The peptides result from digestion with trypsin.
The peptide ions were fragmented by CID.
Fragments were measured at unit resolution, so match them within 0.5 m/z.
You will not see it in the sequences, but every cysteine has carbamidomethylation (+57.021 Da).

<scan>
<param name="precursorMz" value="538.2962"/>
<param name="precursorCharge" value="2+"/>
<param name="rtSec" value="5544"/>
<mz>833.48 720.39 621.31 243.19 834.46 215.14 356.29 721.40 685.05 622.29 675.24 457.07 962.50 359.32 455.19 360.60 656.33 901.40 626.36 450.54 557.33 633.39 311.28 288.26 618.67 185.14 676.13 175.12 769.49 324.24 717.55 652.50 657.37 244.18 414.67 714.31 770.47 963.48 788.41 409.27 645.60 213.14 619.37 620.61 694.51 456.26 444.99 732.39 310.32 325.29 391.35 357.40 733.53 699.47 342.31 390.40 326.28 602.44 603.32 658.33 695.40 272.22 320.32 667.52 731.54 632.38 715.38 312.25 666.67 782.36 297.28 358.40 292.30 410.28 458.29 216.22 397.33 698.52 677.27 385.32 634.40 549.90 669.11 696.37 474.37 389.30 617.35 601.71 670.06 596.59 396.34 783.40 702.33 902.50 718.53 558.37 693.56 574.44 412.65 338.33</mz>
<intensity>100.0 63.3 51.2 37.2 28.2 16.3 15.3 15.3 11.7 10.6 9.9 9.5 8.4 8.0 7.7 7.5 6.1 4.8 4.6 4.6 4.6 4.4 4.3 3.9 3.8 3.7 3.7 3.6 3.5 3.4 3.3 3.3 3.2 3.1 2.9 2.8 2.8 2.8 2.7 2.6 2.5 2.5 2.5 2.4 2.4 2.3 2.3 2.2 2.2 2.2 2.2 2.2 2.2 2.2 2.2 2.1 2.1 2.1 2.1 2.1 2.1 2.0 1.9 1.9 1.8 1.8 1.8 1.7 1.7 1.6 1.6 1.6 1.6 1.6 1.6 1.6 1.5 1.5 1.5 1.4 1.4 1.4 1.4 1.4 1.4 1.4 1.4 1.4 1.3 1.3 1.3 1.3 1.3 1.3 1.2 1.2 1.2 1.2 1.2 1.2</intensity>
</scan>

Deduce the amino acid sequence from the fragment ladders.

Precursor: m/z 538.2962; charge: 2+; neutral mass: 1074.578 Da.

The y series is read from the C-terminus and starts from water plus a proton (19.018):
y1 175.12: +156.10 = R
y2 288.26: +113.14 = L/I
y3 359.32: +71.06 = A
y5 621.31: +261.99 = a gap that fits D + F, or D + M(+15.99), or M + M, or V + Y (order open)
y6 720.39: +99.08 = V
y7 833.48: +113.09 = L/I
y8 962.50: +129.02 = E
Taking the last y ion from MH+ leaves 113.09 = L/I

b ladder, read from the N-terminal end, beginning with a proton (1.007):
b2 243.19: +242.18 = a gap that fits E + L/I, or K/Q + N (order open)
b3 356.29: +113.10 = L/I
b5 602.44: +246.15 = a gap that fits D + M, or F + V, or M(+15.99) + V (order open)
b? 788.41: +185.97 = a gap that fits W, or A + D, or E + G, or S + V (order open)
b? 901.40: +112.99 = L/I
Remaining mass between the last b ion and MH+ - H2O: 156.17 = R

Joining the ladders at b 602.44 and y 621.31: 147.16 = maybe F, or M(+15.99)
Joining the ladders at b 602.44 and y 359.32: 114.83 = D

These steps get as far as LELV(147.16 Da)DALR, leaving the gaps open. I and L are not distinguished.

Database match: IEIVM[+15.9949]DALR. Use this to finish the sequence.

147.16 = M[+15.9949] (calculated 147.035)
Whole peptide: calculated 1074.574 Da, measured 1074.578.

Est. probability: 0.99
Peaks accounted for: 175.12 y1; 215.14 a2; 243.19 b2; 288.26 y2; 342.31 y3-NH3; 356.29 b3; 357.40 b3 13C; 359.32 y3; 602.44 b5; 621.31 y5; 622.29 y5 13C; 720.39 y6; 721.40 y6 13C; 788.41 b7; 833.48 y7; 834.46 y7 13C; 901.40 b8; 902.50 b8 13C; 962.50 y8; 963.48 y8 13C